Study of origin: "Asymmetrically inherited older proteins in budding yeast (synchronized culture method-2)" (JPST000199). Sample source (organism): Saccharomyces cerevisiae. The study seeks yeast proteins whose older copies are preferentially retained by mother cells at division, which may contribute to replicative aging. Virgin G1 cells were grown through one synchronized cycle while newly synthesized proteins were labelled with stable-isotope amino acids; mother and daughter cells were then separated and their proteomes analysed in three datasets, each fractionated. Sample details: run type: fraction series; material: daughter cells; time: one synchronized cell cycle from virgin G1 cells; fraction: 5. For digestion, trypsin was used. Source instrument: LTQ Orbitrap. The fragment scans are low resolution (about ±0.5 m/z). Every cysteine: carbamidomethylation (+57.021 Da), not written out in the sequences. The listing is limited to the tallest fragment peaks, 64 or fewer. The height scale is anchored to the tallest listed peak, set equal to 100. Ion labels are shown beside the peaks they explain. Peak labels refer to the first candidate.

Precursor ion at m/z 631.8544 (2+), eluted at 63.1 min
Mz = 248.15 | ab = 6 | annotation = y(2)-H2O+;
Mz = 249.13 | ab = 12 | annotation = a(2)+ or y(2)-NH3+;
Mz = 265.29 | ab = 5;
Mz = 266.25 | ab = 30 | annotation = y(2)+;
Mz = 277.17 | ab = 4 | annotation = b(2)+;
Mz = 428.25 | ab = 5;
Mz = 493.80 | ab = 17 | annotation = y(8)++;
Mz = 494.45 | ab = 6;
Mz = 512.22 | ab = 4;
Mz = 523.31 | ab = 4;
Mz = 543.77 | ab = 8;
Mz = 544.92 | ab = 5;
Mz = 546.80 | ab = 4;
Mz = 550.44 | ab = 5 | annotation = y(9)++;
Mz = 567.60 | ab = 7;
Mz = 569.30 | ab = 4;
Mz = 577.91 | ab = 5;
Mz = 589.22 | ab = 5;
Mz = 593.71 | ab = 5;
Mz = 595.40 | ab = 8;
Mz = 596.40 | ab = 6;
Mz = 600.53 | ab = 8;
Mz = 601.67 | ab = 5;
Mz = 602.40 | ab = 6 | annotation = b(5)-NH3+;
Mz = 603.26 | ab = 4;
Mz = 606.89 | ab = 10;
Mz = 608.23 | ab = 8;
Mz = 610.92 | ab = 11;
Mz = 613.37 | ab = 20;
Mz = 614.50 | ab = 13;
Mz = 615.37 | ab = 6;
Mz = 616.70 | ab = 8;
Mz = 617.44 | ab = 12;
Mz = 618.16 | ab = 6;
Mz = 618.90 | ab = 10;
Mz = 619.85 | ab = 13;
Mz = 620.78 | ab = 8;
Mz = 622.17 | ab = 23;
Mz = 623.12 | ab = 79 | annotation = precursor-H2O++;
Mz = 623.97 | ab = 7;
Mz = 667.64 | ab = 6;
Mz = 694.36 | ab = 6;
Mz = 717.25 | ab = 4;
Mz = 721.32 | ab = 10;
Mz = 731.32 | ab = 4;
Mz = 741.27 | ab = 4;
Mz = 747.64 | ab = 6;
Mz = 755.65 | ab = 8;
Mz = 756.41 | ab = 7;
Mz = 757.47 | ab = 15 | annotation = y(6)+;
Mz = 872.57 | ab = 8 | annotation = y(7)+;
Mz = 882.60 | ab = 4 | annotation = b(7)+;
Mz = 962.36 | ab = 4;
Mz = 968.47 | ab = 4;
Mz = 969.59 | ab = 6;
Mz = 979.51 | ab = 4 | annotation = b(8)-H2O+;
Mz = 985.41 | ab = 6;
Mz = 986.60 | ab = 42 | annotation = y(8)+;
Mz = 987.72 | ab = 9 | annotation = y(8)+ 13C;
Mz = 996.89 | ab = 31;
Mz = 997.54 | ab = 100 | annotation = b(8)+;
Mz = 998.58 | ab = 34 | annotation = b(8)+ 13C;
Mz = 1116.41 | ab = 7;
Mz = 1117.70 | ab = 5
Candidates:
1. YINDLK[+6.0201]EDLK[+6.0201] (prob. 0.99)
PTMs: a heavy SILAC label on K6 and a heavy SILAC label on K10
Elemental formula: C44[13C]12H91N13O19
Monoisotopic mass: 1261.6957 Da
Intensity explained: 50%
Cleavages seen: 6 of 9
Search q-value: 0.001
Protein match: Nuclear cap-binding protein complex subunit 1 (STO1, P34160)
Organism: Saccharomyces cerevisiae
Measured neutral mass: 1261.694 Da
Residues whose order the peaks leave open: L5-E7, L9-K10